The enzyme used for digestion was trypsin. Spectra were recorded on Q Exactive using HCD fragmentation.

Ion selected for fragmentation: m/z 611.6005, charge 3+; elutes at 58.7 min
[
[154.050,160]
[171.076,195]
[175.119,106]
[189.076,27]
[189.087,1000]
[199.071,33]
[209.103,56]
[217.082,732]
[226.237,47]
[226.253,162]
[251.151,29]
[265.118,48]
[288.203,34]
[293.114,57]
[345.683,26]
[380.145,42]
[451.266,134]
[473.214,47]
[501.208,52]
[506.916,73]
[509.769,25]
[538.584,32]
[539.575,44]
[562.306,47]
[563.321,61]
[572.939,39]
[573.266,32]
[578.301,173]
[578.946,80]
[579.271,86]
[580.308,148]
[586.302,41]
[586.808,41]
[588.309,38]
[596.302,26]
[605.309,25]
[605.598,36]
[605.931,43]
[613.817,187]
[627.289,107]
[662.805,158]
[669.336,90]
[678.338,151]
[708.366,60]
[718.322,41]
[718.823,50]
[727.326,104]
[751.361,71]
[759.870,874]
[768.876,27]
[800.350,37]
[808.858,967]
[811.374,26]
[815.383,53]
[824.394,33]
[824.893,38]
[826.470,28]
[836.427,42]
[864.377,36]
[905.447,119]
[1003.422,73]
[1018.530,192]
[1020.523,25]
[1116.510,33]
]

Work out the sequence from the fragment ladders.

The neutral mass is 1831.780 Da for the 3+ precursor at m/z 611.6005.

y ladder, read from the C-terminal end, beginning with water plus a proton (19.018):
y1 175.119: +156.101 = R
y2 288.203: +113.084 = L/I
y3 451.266: +163.063 = Y
y4 580.308: +129.042 = E
y5 708.366: +128.058 = Q
y6 836.427: +128.061 = Q
y7 1003.422: +166.995 = S(+79.97)
y8 1116.510: +113.088 = L/I
Spacing between the final y ion and MH+: 716.28 = an unread stretch

With a proton (1.007) as the starting point, the b ladder from the N-terminus reads:
b2 217.082: +216.075 = tentatively D + T, or E + S, order unknown
b3 380.145: +163.063 = Y

Given the precursor mass, the b ion at 380.145 and the y ion at 1116.510 break bonds that are 337.14 apart: an unread stretch

What the steps support is <216.075>Y<337.14>LS[Phospho]QQEYLR; they leave the rest open. Mass does not tell L from I, so L stands for either.

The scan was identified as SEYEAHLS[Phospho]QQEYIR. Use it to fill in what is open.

SE weighs 216.075, for the gap of 216.075.
EAH weighs 337.139, for the gap of 337.14.
Its calculated mass is 1831.778 Da, and the precursor gives 1831.780.

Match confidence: 0.99
Marked peaks: {"a(2)": 189.087, "y(12)++": 808.858, "y(12)-H3PO4++": 759.870, "b(2)": 217.082, "y(8)-H3PO4": 1018.530, "y(10)-H3PO4++": 613.817, "y(9)-H3PO4++": 578.301, "y(10)++": 662.805, "y(11)-H3PO4++": 678.338, "y(4)": 580.308, "y(3)": 451.266, "y(7)-H3PO4": 905.447, "y(9)++": 627.289, "y(1)": 175.119, "y(11)++": 727.326, "prec-H3PO4+++": 578.946, "y(7)": 1003.422, "y(5)": 708.366, "int(EY)": 293.114, "int(AH)": 209.103, "int(YEAH)": 501.208, "y(11)-H2O++ iso1": 718.823, "int(EY-CO)": 265.118, "y(12)+++": 539.575, "prec-H2O+++ iso1": 605.931, "y(6)": 836.427, "b(3)": 380.145, "y(11)-H2O++": 718.322, "y(13)-H3PO4++ iso1": 824.893, "y(12)-NH3++": 800.350, "y(13)-H2O++": 864.377, "prec-H2O+++": 605.598, "y(2)": 288.203, "b(2)-H2O": 199.071, "y(8)": 1116.510, "y(13)-H3PO4++": 824.394, "int(HL)": 251.151, "y(5)-H2O++": 345.683, "y(8)-H3PO4++": 509.769}